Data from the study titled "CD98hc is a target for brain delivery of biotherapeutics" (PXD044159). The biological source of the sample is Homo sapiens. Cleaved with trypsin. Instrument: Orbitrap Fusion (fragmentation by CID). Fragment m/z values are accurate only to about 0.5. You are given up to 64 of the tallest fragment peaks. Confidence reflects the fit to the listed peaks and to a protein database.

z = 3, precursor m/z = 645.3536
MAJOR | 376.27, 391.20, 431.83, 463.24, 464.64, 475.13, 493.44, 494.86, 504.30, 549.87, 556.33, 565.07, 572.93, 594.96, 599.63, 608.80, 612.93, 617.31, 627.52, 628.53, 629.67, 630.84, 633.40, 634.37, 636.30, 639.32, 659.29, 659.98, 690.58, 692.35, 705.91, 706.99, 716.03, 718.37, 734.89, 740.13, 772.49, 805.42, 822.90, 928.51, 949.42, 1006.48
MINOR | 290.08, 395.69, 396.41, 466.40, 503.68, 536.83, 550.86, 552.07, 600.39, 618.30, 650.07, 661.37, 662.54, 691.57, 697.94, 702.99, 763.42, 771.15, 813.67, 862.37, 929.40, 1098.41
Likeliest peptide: [TMT6plex]-VM[Oxidation]TDLGSGPITLLTDR
ID confidence: 0.99
Could also be: none
Modified residues: a TMT 6/10/11-plex tag on the N-terminus and oxidation on M2; Elemental formula: C80[13C]4H145N20[15N]O28S; Monoisotopic mass: 1933.0393 Da; Intensity explained: 54%; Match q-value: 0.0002; Protein's organism: Homo sapiens
Peak identities: y2 (290.08) | y3 (391.20) | y8(2+) (464.64) | y9(2+) (493.44) | b8-H2O(2+) (494.86) | b8(2+) (503.68) | y4 (504.30) | y10(2+) (536.83) | b10(2+) (608.80) | y5 (617.31) | y5 isotope (618.30) | p-H2O(3+) (639.32) | b11(2+) (659.29) | b4 (692.35) | b12-H2O(2+) (706.99) | b12(2+) (716.03) | y6 (718.37) | b13-H2O(2+) (763.42) | b13(2+) (772.49) | b5 (805.42) | b14(2+) (822.90) | b6 (862.37) | y8 (928.51) | y8 isotope (929.40) | b7 (949.42) | b8 (1006.48)